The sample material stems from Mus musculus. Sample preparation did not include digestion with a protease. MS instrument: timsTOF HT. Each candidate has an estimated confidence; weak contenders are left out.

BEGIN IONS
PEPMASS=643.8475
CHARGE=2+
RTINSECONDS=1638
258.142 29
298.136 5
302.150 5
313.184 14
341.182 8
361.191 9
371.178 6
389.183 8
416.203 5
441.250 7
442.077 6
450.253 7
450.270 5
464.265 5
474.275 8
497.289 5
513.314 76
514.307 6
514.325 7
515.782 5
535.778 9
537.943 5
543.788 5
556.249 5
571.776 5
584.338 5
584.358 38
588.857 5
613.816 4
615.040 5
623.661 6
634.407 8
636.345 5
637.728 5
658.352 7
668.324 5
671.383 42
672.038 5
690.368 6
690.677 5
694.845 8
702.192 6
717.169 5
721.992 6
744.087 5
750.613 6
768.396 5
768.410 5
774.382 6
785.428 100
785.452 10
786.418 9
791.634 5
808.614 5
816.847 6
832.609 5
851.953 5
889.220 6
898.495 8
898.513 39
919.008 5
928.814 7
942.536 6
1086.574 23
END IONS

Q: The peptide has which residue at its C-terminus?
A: R (arginine).

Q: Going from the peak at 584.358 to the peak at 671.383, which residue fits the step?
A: It works out to 87.025, which fits serine (S) (residue mass 87.032).

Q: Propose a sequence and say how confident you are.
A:
1) SIGMLNSAPQLR (99%)

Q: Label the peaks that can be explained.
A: y4+ 513.314, y5+ 584.358, y6+ 671.383, y7+ 785.428, y8+ 898.513, y10+ 1086.574, y10++ 543.788, b3+ 258.142, b4+ 389.183, b8+ 774.382, y7-NH3+ 768.396, y8-NH3++ 441.250, b4-H2O+ 371.178, a4+ 361.191

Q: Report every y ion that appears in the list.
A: y4, y5, y6, y7, y8 and y10.